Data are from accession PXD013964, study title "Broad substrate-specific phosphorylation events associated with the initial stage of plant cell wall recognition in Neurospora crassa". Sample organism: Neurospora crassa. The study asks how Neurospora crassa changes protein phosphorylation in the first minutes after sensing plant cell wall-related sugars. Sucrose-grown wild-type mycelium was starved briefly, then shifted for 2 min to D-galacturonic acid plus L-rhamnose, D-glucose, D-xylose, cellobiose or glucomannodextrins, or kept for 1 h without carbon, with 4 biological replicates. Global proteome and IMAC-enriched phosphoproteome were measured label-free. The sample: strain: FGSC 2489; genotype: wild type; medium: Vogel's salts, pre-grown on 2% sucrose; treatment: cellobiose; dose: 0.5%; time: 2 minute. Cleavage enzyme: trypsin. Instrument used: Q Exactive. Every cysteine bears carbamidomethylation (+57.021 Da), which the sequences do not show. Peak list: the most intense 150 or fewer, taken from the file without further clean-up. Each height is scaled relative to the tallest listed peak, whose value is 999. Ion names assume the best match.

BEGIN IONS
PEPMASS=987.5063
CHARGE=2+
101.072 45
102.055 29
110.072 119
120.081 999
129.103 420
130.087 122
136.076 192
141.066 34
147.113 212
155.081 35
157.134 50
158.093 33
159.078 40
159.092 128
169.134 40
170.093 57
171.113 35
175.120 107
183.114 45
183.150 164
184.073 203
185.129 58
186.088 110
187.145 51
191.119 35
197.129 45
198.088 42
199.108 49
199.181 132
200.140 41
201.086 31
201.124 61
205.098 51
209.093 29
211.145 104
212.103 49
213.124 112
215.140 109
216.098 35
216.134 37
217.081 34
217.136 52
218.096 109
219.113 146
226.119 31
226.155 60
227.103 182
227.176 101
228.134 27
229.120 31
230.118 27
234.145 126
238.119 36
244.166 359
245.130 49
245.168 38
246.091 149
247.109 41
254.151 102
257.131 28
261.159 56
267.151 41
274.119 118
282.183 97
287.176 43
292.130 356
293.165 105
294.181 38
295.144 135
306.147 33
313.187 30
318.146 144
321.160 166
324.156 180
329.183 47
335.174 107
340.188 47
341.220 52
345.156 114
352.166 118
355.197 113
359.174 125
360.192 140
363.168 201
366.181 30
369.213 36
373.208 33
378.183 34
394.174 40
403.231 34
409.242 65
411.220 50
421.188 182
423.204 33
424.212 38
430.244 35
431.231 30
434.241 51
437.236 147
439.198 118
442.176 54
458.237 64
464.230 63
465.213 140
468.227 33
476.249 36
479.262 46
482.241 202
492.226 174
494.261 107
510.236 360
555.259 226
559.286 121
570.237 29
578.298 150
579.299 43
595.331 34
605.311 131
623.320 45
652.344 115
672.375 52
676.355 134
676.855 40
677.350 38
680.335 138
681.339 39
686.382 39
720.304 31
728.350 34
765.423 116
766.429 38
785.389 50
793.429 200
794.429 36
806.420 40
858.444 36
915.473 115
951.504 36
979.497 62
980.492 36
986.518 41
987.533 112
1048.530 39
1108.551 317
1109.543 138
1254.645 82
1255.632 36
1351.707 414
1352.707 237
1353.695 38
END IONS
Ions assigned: y1 (147.113) | y2 (244.166) | y3 (373.208) | y4 (559.286) | y5 (672.375) | y6 (858.444) | y7 (915.473) | y10 (1254.645) | y11 (1351.707) | y11^2 (676.355) | b3 (292.130) | b4 (439.198) | b5 (510.236) | b6 (623.320) | y1-H2O (129.103) | y1-NH3 (130.087) | y2-H2O (226.155) | y3-H2O (355.197) | b3-H2O (274.119) | b4-H2O (421.188) | b5-H2O (492.226) | b6-H2O (605.311) | a5 (482.241) | int ALP (282.183) | int PPE-H2O (306.147) | int PPE (324.156) | int PEL (340.188) | int GFF (352.166) | int FFA (366.181) | int GFFA (423.204) | int PPELG (494.261) | imm(E) (102.055) | imm(F) (120.081) | imm(W) (159.092) | y2 isotope (245.168) | y11^2 isotope (676.855) | y11 isotope (1352.707)
Best candidate: SGFFALPPELGWLWEPK
Estimated confidence: confident
Elemental formula: C99H136N20O23
Monoisotopic mass: 1973.0087 Da
Bond coverage: 12 of 16
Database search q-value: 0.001
Observed mass: 1972.998 Da
Specificity: one end was not made by the enzyme